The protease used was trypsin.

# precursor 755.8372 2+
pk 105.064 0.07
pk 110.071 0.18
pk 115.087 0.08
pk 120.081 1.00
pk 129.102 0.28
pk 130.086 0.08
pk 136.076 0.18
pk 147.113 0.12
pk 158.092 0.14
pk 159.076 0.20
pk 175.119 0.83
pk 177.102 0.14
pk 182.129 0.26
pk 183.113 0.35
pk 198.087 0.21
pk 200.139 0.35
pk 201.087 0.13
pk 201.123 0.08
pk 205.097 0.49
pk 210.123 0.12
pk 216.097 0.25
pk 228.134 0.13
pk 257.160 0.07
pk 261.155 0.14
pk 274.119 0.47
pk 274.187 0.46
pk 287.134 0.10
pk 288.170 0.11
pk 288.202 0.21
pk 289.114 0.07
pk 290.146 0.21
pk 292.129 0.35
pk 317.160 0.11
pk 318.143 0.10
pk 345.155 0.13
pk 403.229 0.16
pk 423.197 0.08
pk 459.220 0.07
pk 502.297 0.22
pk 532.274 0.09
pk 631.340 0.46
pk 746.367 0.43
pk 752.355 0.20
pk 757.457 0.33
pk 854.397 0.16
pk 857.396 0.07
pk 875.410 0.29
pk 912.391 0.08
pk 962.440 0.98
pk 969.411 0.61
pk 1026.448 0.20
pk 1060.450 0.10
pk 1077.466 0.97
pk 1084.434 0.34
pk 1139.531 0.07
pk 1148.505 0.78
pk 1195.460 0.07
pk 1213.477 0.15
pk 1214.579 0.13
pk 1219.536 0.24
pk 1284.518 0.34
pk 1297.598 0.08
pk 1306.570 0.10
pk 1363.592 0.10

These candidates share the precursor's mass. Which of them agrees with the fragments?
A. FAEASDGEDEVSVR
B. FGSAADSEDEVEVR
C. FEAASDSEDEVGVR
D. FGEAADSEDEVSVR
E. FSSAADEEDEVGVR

Choice B, FGSAADSEDEVEVR. Matched b and y ions per candidate: 3 for A, 15 for B, 3 for C, 5 for D and 3 for E.

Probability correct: 0.99
Marked peaks:
immonium F	120.08
y1-NH3	158.09
int(SA)	159.08
y1	175.12
a2	177.10
int(GSA-H2O)	198.09
b2	205.10
int(GSA)	216.10
y2-NH3	257.16
b3-H2O	274.12
y2	274.19
int(GSAA)	287.13
b3	292.13
b4-H2O	345.16
y3	403.23
y4	502.30
y5	631.34
y6	746.37
y7-H2O	857.40
y7	875.41
y8	962.44
y9-NH3	1060.45
y9	1077.47
y10	1148.51
y11	1219.54
y12	1306.57
y13	1363.59